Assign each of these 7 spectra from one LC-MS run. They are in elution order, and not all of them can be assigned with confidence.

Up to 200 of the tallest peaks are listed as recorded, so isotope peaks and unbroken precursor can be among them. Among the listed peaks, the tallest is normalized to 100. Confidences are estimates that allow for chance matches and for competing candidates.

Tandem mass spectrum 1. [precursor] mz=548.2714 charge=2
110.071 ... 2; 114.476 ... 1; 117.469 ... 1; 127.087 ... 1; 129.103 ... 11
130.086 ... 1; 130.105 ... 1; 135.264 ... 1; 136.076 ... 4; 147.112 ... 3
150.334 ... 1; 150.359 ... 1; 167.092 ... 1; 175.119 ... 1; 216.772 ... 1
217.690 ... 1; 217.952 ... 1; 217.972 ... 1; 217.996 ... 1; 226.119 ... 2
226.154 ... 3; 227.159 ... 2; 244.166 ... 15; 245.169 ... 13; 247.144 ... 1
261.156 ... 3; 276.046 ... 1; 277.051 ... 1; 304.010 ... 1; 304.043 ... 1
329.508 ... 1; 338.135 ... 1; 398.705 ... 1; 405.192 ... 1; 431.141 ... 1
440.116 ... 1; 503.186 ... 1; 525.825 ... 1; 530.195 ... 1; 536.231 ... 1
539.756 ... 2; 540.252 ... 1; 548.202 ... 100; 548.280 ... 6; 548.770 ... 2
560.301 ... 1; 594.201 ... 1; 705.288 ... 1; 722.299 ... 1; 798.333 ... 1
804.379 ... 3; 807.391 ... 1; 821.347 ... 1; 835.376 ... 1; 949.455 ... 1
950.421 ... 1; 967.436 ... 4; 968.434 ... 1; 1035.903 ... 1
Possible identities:
- KYEDE[Carbamidomethyl]INK: highly likely
Chemical formula: C47H74N12O18; Share of listed intensity explained: 20%; Precursor neutral mass: 1094.528 Da
Peak annotations:
| m/z | ion |
|---|---|
| 129.103 | y_1-H2O |
| 967.436 | y_7 |
| 136.076 | imm Y |
| 804.379 | y_6 |
| 261.156 | y_2 |
| 147.112 | y_1 |
| 539.756 | precursor-NH3(2+) |
| 130.086 | y_1-NH3 |
| 722.299 | b_5 |
| 968.434 | y_7 isotope |
| 835.376 | b_6 |
| 130.105 | y_1-H2O isotope |
| 807.391 | a_6 |
| 950.421 | y_7-NH3 |
| 560.301 | y_4 |
| 536.231 | b_4 |
| 594.201 | internal YEDE[Carbamidomethyl] |
| 540.252 | precursor-NH3(2+) isotope |
| 431.141 | internal EDE[Carbamidomethyl] |

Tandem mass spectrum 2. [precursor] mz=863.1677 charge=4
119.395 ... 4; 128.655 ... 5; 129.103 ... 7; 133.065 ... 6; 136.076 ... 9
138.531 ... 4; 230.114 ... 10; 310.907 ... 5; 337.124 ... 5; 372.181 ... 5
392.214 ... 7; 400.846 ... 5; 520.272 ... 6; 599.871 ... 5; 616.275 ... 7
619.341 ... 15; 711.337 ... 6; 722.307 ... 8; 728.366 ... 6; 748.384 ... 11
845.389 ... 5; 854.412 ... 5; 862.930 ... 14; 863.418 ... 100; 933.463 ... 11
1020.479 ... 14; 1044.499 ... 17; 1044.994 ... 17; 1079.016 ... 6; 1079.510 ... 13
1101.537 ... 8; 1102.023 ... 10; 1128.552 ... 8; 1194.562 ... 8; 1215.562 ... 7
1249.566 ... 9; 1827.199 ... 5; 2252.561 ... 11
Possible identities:
- KDIENQYETQITQIEH[Carbamidomethyl]EVSSSGQEVQSSAK: less likely
- KDIENQYETQITQIE[Carbamidomethyl]HEVSSSGQEVQSSAK: less likely
- KDIENQYETQITQIEHE[Carbamidomethyl]VSSSGQEVQSSAK: less likely
Precursor neutral mass: 3448.642 Da
Peak annotations under the best match:
| m/z | ion |
|---|---|
| 1044.994 | y_19(2+) isotope |
| 1044.499 | y_19(2+) |
| 619.341 | y_6 |
| 1020.479 | b_8 |
| 1079.510 | b_17(2+) isotope |
| 933.463 | y_9 |
| 748.384 | y_7 |
| 230.114 | internal TQ |
| 1249.566 | b_10 |
| 136.076 | imm Y |
| 1128.552 | b_18(2+) |
| 1194.562 | y_12 |
| 392.214 | y_4 |
| 616.275 | b_10-H2O(2+) |
| 1215.562 | b_20(2+) |
| 129.103 | y_1-H2O |
| 711.337 | b_6-NH3 |
| 1079.016 | b_17(2+) |
| 520.272 | y_5 |
| 728.366 | b_6 |

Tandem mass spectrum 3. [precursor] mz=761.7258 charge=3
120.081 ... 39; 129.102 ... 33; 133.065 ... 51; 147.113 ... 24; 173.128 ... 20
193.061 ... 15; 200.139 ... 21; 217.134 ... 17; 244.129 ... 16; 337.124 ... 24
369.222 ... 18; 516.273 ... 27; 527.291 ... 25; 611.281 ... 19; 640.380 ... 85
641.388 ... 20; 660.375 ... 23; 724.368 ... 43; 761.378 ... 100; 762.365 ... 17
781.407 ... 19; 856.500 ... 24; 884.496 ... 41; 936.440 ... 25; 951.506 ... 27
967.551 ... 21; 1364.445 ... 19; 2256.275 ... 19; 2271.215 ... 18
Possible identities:
- IRQELPFM[Oxidation]ATENIIMAM[Dioxidation]VK: about even
- IRQELPFM[Oxidation]ATENIIM[Dioxidation]AMVK: about even
Precursor neutral mass: 2282.156 Da
Peak annotations under the best match:
| m/z | ion |
|---|---|
| 640.380 | b_5 |
| 724.368 | y_6 |
| 884.496 | b_7 |
| 120.081 | imm F |
| 129.102 | y_1-H2O |
| 516.273 | b_8(2+) |
| 951.506 | y_8 |
| 527.291 | b_4 |
| 147.113 | y_1 |
| 641.388 | b_5 isotope |
| 611.281 | y_5 |
| 369.222 | b_6(2+) |

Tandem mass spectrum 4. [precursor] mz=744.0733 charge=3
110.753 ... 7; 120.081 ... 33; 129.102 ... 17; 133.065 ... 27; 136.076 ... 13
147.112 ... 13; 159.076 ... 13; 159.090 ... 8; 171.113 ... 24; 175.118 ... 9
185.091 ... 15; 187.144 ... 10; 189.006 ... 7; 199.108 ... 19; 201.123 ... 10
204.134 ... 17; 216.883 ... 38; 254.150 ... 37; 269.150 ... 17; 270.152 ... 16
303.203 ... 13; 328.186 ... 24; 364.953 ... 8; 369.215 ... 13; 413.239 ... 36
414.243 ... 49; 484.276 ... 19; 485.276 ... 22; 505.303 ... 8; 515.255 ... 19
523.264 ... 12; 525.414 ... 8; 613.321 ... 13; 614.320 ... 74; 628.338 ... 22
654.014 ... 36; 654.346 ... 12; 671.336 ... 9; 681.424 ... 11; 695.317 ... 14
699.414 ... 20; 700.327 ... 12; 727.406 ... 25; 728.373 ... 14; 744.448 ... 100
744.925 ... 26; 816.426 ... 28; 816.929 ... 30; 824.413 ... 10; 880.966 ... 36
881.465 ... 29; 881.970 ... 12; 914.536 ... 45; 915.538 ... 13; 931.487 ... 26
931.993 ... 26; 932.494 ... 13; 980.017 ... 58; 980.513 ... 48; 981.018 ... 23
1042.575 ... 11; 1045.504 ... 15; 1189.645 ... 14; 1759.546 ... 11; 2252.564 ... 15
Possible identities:
- ASLPTLGFTH[Oxidation]FQPAQLTTVGK: about even
Precursor neutral mass: 2229.198 Da
Peak annotations:
| m/z | ion |
|---|---|
| 980.017 | y_18(2+) |
| 980.513 | y_18(2+) isotope |
| 914.536 | y_9 |
| 254.150 | b_3-H2O |
| 880.966 | y_16(2+) |
| 120.081 | imm F |
| 881.465 | y_16(2+) isotope |
| 931.487 | y_17(2+) |
| 931.993 | y_17(2+) isotope |
| 981.018 | y_18(2+) 2nd isotope |
| 129.102 | y_1-H2O |
| 204.134 | y_2 |
| 1189.645 | y_11 |
| 932.494 | y_17(2+) 2nd isotope |
| 303.203 | y_3 |
| 147.112 | y_1 |
| 369.215 | b_4 |
| 915.538 | y_9 isotope |
| 159.076 | b_2 |
| 881.970 | y_16(2+) 2nd isotope |
| 1042.575 | y_10 |
| 824.413 | y_15(2+) |
| 505.303 | y_5 |

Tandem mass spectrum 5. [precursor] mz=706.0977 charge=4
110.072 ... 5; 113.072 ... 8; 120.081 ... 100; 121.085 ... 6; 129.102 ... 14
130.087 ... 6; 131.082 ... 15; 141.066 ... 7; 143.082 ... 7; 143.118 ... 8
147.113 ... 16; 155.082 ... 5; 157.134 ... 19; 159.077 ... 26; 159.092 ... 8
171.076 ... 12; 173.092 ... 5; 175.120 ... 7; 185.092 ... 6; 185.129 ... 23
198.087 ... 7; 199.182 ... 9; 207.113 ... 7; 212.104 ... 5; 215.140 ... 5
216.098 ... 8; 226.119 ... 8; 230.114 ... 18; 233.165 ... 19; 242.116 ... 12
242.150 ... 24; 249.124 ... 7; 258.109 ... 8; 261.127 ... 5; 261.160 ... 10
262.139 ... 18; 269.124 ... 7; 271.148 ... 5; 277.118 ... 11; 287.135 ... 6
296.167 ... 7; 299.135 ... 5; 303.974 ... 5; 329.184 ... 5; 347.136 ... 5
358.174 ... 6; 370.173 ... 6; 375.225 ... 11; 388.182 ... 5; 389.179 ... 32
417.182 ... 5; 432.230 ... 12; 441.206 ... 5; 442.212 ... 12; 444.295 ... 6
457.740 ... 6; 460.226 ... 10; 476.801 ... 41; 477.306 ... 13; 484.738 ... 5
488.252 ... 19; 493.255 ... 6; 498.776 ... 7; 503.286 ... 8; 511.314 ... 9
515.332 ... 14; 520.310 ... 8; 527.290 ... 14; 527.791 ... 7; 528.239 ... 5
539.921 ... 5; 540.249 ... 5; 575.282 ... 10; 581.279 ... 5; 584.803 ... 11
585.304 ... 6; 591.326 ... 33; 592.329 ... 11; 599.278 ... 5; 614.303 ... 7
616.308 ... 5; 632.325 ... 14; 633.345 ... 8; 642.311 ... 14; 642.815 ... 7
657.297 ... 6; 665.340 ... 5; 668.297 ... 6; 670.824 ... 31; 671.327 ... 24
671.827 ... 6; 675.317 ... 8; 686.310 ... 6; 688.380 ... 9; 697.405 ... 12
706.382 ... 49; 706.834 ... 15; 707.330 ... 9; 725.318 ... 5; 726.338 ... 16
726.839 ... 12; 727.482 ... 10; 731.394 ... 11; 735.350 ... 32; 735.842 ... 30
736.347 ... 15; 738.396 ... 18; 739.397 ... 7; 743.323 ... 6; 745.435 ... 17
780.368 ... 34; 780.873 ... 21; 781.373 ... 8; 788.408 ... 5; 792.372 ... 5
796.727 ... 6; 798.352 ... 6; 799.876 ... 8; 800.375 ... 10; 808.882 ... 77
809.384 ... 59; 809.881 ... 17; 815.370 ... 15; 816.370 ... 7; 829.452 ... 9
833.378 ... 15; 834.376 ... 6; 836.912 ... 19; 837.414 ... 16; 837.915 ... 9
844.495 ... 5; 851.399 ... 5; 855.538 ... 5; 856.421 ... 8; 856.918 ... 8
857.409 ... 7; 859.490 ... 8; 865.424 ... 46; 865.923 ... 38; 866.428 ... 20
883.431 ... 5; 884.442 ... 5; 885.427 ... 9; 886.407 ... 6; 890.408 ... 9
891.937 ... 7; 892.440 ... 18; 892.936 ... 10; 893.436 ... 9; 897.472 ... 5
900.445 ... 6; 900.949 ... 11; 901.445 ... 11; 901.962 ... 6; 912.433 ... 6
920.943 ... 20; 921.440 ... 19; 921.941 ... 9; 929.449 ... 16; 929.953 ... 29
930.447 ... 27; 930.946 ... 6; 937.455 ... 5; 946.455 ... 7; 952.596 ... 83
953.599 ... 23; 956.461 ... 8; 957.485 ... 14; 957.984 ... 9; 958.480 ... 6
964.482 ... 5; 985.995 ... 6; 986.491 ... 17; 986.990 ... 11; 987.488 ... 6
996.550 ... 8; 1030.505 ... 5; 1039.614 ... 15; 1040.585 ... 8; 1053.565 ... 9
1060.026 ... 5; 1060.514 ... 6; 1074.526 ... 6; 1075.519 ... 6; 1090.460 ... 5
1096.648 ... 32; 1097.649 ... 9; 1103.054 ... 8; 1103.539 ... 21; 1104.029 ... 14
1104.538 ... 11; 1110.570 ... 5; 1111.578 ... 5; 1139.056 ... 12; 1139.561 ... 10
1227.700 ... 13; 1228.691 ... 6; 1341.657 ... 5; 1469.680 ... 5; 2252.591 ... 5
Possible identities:
- GTTGTQASFLQLFEGDDH[Carbamidomethyl]KVEQLDK: about even
- GTTGTQASFLQLFEGDD[Carbamidomethyl]HKVEQLDK: less likely
Precursor neutral mass: 2820.362 Da
Peak annotations under the best match:
| m/z | ion |
|---|---|
| 120.081 | imm F |
| 808.882 | y_13(2+) |
| 809.384 | y_13(2+) isotope |
| 865.424 | y_14(2+) |
| 865.923 | y_14(2+) isotope |
| 735.350 | y_12(2+) |
| 670.824 | y_11(2+) |
| 929.953 | y_15(2+) isotope |
| 930.447 | y_15(2+) 2nd isotope |
| 159.077 | b_2 |
| 671.327 | y_11(2+) isotope |
| 920.943 | y_15-NH3(2+) |
| 866.428 | y_14(2+) 2nd isotope |
| 921.440 | y_15-NH3(2+) isotope |
| 262.139 | y_2 |
| 809.881 | y_13(2+) 2nd isotope |
| 726.338 | y_12-H2O(2+) |
| 147.113 | y_1 |
| 929.449 | y_15(2+) |
| 833.378 | b_9-H2O |
| 131.082 | a_2 |
| 527.290 | y_8(2+) |
| 642.311 | y_10(2+) |
| 129.102 | y_1-H2O |
| 632.325 | y_5 |
| 726.839 | y_12-H2O(2+) isotope |
| 242.116 | b_3-H2O |
| 731.394 | y_6 |
| 584.803 | y_9(2+) |
| 375.225 | y_3 |
| 800.375 | y_13-NH3(2+) |
| 921.941 | y_15-NH3(2+) 2nd isotope |
| 1053.565 | y_8 |
| 856.918 | y_14-H2O(2+) isotope |
| 503.286 | y_4 |
| 856.421 | y_14-H2O(2+) |
| 1103.054 | y_18(2+) |
| 859.490 | y_7 |
| 799.876 | y_13-H2O(2+) |
| 946.455 | b_10-H2O |
| 141.066 | b_2-H2O |
| 269.124 | internal GTQ-H2O |
| 642.815 | y_10(2+) isotope |
| 527.791 | y_8(2+) isotope |
| 121.085 | imm F isotope |
| 1075.519 | b_11-NH3 |
| 1074.526 | b_11-H2O |
| 834.376 | b_9-H2O isotope |
| 130.087 | y_1-NH3 |
| 930.946 | y_15(2+) 3rd isotope |
| 358.174 | internal GTQA |
| 686.310 | b_8-H2O |
| 671.827 | y_11(2+) 2nd isotope |
| 287.135 | internal GTQ |
| 985.995 | y_16(2+) |
| 585.304 | y_9(2+) isotope |
| 388.182 | internal TGTQ |
| 299.135 | b_4-H2O |
| 1469.680 | y_12 |
| 110.072 | imm H |
| 851.399 | b_9 |
| 964.482 | b_10 |
| 599.278 | b_7-H2O |
| 528.239 | b_6-H2O |

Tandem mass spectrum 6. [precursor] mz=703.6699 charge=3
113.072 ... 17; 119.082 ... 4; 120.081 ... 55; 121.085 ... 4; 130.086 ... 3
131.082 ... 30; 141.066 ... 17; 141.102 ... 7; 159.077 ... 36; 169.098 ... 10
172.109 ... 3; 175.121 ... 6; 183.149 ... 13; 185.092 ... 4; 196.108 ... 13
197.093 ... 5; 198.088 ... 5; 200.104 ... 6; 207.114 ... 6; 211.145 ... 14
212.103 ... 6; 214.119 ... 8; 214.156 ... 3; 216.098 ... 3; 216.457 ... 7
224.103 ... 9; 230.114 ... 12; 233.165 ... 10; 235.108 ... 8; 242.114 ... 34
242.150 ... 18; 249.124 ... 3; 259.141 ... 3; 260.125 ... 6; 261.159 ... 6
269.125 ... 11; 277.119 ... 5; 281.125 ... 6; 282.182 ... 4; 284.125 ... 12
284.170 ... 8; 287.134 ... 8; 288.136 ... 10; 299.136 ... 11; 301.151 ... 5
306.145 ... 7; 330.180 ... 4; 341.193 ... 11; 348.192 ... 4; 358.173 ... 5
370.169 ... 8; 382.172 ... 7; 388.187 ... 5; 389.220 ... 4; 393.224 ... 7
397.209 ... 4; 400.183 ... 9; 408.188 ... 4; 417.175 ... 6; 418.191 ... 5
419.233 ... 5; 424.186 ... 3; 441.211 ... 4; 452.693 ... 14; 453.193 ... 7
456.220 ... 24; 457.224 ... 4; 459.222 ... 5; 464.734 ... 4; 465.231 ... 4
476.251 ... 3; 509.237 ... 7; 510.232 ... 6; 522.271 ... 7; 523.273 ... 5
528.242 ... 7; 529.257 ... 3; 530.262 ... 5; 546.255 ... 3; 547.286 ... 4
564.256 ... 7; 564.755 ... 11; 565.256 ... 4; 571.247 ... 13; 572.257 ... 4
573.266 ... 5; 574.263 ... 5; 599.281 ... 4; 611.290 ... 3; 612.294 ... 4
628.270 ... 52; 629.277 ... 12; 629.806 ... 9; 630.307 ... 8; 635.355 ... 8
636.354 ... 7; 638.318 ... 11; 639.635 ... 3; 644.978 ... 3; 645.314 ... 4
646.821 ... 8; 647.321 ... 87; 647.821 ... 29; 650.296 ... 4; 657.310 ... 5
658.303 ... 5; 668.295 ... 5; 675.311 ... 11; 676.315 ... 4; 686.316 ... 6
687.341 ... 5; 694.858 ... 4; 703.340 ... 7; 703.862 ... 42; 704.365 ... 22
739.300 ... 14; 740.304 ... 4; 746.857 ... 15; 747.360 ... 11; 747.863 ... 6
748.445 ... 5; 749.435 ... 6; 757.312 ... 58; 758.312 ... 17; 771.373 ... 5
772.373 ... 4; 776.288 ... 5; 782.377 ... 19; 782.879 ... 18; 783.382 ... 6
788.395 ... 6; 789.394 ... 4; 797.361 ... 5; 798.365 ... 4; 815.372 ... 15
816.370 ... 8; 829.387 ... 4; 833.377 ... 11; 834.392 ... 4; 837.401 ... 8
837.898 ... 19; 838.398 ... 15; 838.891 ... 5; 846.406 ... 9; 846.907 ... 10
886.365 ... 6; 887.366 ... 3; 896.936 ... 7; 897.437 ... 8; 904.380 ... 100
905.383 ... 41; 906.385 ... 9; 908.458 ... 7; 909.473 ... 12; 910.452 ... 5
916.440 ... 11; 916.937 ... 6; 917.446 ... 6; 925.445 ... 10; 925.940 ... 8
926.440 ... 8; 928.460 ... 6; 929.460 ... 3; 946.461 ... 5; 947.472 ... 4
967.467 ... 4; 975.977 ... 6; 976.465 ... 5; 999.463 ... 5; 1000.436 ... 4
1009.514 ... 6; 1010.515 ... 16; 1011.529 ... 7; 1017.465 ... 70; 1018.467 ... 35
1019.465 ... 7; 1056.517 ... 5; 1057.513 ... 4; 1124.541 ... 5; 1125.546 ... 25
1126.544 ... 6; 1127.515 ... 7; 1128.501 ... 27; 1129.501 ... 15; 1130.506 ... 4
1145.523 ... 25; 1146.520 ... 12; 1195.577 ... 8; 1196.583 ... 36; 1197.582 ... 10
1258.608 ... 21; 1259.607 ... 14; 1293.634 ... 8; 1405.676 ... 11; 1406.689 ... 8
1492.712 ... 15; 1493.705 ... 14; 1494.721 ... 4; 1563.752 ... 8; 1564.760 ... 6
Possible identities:
- GTTGTQASFLQLFEGDDH[Carbamidomethyl]K: about even
- GTTGTQASFLQLFEGDD[Carbamidomethyl]HK: less likely
- GTTGTQASFLQLFEGDDHK[Carbamidomethyl]: less likely
Precursor neutral mass: 2107.988 Da
Peak annotations under the best match:
| m/z | ion |
|---|---|
| 904.380 | y_7 |
| 1017.465 | y_8 |
| 757.312 | y_6 |
| 120.081 | imm F |
| 628.270 | y_5 |
| 905.383 | y_7 isotope |
| 159.077 | b_2 |
| 1018.467 | y_8 isotope |
| 242.114 | b_3-H2O |
| 131.082 | a_2 |
| 1128.501 | y_9-NH3 |
| 1145.523 | y_9 |
| 456.220 | y_3 |
| 1258.608 | y_10 |
| 837.898 | y_14-NH3(2+) |
| 782.377 | y_13(2+) |
| 782.879 | y_13(2+) isotope |
| 242.150 | internal LQ |
| 141.066 | b_2-H2O |
| 758.312 | y_6 isotope |
| 838.398 | y_14-NH3(2+) isotope |
| 1129.501 | y_9-NH3 isotope |
| 746.857 | y_12(2+) |
| 1492.712 | y_12 |
| 452.693 | y_7(2+) |
| 739.300 | y_6-H2O |
| 1259.607 | y_10 isotope |
| 1493.705 | y_12 isotope |
| 571.247 | y_4 |
| 629.277 | y_5 isotope |
| 230.114 | internal TQ |
| 1146.520 | y_9 isotope |
| 269.125 | internal GTQ-H2O |
| 833.377 | b_9-H2O |
| 341.193 | y_2 |
| 299.136 | b_4-H2O |
| 564.755 | y_9-NH3(2+) |
| 916.440 | y_16-H2O(2+) |
| 747.360 | y_12(2+) isotope |
| 1405.676 | y_11 |
| 288.136 | internal ASF-H2O |
| 846.907 | y_14(2+) isotope |
| 925.445 | y_16(2+) |
| 233.165 | internal FL-CO |
| 400.183 | b_5-H2O |
| 906.385 | y_7 2nd isotope |
| 629.806 | y_10(2+) |
| 846.406 | y_14(2+) |
| 1406.689 | y_11 isotope |
| 1563.752 | y_13 |
| 287.134 | internal GTQ |
| 235.108 | internal SF |
| 837.401 | y_14-H2O(2+) |
| 925.940 | y_16(2+) isotope |
| 630.307 | y_10(2+) isotope |
| 897.437 | y_15(2+) isotope |
| 926.440 | y_16(2+) 2nd isotope |
| 509.237 | y_8(2+) |
| 1127.515 | y_9-H2O |
| 564.256 | y_9-H2O(2+) |
| 1019.465 | y_8 2nd isotope |
| 453.193 | y_7(2+) isotope |
| 306.145 | internal ASF |
| 528.242 | b_6-H2O |
| 896.936 | y_15(2+) |
| 1564.760 | y_13 isotope |
| 212.103 | internal TQ-H2O |
| 686.316 | b_8-H2O |
| 783.382 | y_13(2+) 2nd isotope |
| 886.365 | y_7-H2O |
| 916.937 | y_16-H2O(2+) isotope |
| 260.125 | b_3 |
| 261.159 | internal FL |
| 207.114 | internal SF-CO |
| 200.104 | internal QA |
| 747.863 | y_12(2+) 2nd isotope |
| 917.446 | y_16-H2O(2+) 2nd isotope |
| 573.266 | y_9(2+) |
| 277.119 | y_4-H2O(2+) |
| 419.233 | internal ASFL |
| 946.461 | b_10-H2O |
| 301.151 | internal TQA |
| 418.191 | b_5 |
| 999.463 | y_8-H2O |
| 358.173 | internal GTQA |
| 599.281 | b_7-H2O |
| 348.192 | internal SFL |
| 1130.506 | y_9-NH3 2nd isotope |
| 565.256 | y_9-NH3(2+) isotope |
| 740.304 | y_6-H2O isotope |
| 121.085 | imm F isotope |
| 389.220 | internal FLQ |
| 1000.436 | y_8-NH3 |
| 947.472 | b_10-H2O isotope |
| 457.224 | y_3 isotope |
| 1494.721 | y_12 2nd isotope |
| 330.180 | internal SFL-H2O |
| 546.255 | b_6 |
| 172.109 | internal QA-CO |
| 130.086 | y_1-NH3 |
| 887.366 | y_7-H2O isotope |
| 476.251 | internal SFLQ |
| 214.156 | internal LQ-CO |

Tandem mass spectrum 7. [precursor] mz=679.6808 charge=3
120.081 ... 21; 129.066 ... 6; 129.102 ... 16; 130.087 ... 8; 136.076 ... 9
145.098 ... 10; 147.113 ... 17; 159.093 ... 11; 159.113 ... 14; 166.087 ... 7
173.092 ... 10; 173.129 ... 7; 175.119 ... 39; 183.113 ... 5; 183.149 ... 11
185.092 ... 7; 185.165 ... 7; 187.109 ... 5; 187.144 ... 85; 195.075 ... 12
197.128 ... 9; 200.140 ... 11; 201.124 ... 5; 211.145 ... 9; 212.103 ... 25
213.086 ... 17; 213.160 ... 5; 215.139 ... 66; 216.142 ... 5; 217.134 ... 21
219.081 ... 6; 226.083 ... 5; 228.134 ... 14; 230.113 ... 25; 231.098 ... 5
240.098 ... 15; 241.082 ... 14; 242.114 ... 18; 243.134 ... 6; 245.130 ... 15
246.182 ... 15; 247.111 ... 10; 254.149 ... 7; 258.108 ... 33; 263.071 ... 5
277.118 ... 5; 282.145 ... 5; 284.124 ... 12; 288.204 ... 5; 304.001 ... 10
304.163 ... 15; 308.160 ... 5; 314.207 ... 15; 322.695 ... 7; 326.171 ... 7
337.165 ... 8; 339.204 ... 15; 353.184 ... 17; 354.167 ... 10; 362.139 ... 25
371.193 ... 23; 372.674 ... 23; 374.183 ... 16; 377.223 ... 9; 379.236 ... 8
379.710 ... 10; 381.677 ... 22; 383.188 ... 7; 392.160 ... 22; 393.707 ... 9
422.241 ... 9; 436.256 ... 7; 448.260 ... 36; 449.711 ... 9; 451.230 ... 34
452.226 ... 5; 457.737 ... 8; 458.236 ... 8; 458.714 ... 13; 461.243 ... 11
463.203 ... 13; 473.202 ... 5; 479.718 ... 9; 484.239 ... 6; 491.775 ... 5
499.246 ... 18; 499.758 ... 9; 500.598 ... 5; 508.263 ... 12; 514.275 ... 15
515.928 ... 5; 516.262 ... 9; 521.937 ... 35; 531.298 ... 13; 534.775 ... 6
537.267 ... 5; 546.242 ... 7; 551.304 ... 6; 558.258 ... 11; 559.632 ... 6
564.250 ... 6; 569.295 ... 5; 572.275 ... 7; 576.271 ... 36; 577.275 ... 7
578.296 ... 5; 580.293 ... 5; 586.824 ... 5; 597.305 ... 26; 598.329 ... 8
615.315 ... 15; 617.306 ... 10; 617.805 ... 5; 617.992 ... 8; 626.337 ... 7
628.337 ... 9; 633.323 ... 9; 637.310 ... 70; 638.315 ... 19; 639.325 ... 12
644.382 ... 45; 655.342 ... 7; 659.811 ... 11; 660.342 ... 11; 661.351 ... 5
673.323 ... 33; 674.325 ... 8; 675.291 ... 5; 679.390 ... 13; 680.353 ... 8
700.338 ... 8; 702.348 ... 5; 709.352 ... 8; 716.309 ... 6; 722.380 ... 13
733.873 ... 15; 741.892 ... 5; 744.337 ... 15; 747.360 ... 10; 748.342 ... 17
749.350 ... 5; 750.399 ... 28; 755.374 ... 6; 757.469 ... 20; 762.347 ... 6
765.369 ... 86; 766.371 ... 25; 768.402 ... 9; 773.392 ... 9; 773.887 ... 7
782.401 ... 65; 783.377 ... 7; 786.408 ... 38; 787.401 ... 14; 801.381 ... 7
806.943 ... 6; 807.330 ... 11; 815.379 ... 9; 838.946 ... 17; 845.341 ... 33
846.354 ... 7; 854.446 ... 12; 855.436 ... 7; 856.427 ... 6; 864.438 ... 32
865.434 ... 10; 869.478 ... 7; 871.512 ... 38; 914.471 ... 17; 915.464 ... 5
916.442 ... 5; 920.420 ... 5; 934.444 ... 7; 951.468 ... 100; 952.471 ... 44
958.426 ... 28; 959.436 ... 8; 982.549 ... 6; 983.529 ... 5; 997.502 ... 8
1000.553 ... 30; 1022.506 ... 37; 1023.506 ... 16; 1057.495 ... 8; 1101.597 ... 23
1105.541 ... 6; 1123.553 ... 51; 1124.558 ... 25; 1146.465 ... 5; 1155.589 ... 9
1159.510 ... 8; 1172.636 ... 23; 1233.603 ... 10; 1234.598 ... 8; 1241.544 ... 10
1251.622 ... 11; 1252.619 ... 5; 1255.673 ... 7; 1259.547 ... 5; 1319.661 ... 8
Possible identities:
- TLVM[Oxidation]DPLQTASVQWFER: almost certain
Chemical formula: C91H141N23O28S; Share of listed intensity explained: 47%; Precursor neutral mass: 2036.021 Da
Peak annotations:
| m/z | ion |
|---|---|
| 951.468 | y_7 |
| 765.369 | y_5 |
| 187.144 | a_2 |
| 637.310 | y_4 |
| 215.139 | b_2 |
| 1123.553 | y_9 |
| 952.471 | y_7 isotope |
| 175.119 | y_1 |
| 786.408 | b_7 |
| 1022.506 | y_8 |
| 576.271 | b_5 |
| 451.230 | y_3 |
| 673.323 | b_6 |
| 864.438 | y_6 |
| 362.139 | internal VM[Oxidation]D |
| 212.103 | internal QT-H2O |
| 230.113 | internal QT |
| 1124.558 | y_9 isotope |
| 766.371 | y_5 isotope |
| 120.081 | imm F |
| 638.315 | y_4 isotope |
| 914.471 | b_8 |
| 213.086 | internal DP |
| 748.342 | y_5-NH3 |
| 1023.506 | y_8 isotope |
| 374.183 | y_5-H2O(2+) |
| 304.163 | y_2 |
| 314.207 | b_3 |
| 339.204 | internal PLQ |
| 228.134 | internal VQ |
| 159.113 | internal SV-CO |
| 722.380 | y_12-H2O(2+) |
| 183.149 | internal PL-CO |
| 1251.622 | y_10 |
| 558.258 | b_5-H2O |
| 200.140 | internal VQ-CO |
| 461.243 | b_4 |
| 159.093 | imm W |
| 1233.603 | y_10-H2O |
| 865.434 | y_6 isotope |
| 145.098 | internal TA-CO |
| 173.092 | internal TA |
| 617.306 | y_10-H2O(2+) |
| 247.111 | internal VM[Oxidation] |
| 747.360 | y_5-H2O |
| 197.128 | b_2-H2O |
| 211.145 | internal PL |
| 768.402 | b_7-H2O |
| 1234.598 | y_10-H2O isotope |
| 674.325 | b_6 isotope |
| 997.502 | b_9-H2O |
| 326.171 | internal DPL |
| 383.188 | y_5(2+) |
| 934.444 | y_7-NH3 |
| 185.165 | internal LV-CO |
| 577.275 | b_5 isotope |
| 185.092 | internal DP-CO |
| 1105.541 | y_9-H2O |
| 187.109 | internal SV |
| 216.142 | b_2 isotope |
| 617.805 | y_10-H2O(2+) isotope |
| 213.160 | internal LV |
| 1252.619 | y_10 isotope |
| 749.350 | y_5-NH3 isotope |
| 277.118 | internal FE |
| 263.071 | internal M[Oxidation]D |

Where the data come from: The biological material was derived from Homo sapiens. Proteolytic enzyme: trypsin. Fragmentation: HCD; instrument: Q Exactive.